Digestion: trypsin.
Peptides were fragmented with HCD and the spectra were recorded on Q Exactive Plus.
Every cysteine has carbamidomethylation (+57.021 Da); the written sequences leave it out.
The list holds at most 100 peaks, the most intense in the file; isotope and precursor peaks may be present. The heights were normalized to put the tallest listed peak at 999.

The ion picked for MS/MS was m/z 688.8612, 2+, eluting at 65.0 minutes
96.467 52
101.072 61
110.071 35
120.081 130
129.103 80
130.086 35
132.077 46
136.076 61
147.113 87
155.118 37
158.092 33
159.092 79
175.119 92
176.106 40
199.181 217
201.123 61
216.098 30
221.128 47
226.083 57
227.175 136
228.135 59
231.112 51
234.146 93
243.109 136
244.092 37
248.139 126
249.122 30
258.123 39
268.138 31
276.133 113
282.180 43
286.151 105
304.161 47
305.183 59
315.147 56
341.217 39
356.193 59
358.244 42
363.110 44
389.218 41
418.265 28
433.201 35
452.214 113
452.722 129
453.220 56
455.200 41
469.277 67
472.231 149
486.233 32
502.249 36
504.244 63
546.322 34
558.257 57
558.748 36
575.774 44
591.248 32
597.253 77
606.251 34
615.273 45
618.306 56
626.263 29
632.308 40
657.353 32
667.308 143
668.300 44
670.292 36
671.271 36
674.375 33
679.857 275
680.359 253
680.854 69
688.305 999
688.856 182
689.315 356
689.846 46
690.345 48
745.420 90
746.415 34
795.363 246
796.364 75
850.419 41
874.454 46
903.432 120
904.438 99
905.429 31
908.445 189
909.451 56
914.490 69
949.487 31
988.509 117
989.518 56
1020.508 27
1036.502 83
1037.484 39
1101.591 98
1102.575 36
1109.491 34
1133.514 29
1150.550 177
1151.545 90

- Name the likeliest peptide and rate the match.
    QFINEAQQLASK	almost certain, 99%

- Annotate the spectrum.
  101.072 a1 | 120.081 Imm-F | 129.103 y1-H2O | 130.086 y1-NH3 | 147.113 y1 | 234.146 y2 | 248.139 a2 | 258.123 b2-H2O | 276.133 b2 | 305.183 y3 | 389.218 b3 | 418.265 y4 | 486.233 b4-NH3 | 504.244 internal FINE | 546.322 y5 | 615.273 b5-NH3 | 632.308 b5 | 657.353 y6-NH3 | 674.375 y6 | 679.857 p-H2O++ | 680.359 p-H2O++ M+1 | 688.856 p++ | 745.420 y7 | 874.454 y8 | 988.509 y9 | 989.518 y9 M+1 | 1101.591 y10

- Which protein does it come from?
  FERM domain containing protein (WBGene00099205, A0A2A6BVE8, Pristionchus pacificus), residues 1741 to 1752.

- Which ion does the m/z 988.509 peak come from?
  The m/z 988.509 peak is y9, meaning the last 9 residues (NEAQQLASK), charge 1+.